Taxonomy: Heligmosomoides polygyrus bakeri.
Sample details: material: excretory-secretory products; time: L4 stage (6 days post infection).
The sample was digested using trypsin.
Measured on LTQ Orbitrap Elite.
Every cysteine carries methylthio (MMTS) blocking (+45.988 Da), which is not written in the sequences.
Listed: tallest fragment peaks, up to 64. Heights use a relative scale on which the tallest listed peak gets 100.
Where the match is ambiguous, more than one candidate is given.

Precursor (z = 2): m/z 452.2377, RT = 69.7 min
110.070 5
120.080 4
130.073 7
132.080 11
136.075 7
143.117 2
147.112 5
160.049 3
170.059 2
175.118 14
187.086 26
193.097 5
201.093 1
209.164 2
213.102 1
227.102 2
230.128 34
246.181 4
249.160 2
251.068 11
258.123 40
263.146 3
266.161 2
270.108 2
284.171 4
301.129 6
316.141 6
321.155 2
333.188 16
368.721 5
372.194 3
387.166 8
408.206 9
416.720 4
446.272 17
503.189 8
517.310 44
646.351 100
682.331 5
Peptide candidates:
#1 WAEQLTR: 0.65
#2 another sequence or form: 0.35
Precursor neutral mass: 902.461 Da
Fragment assignments: 175.118 = y1, 230.128 = a2, 258.123 = b2, 387.166 = b3, 517.310 = y4, 646.351 = y5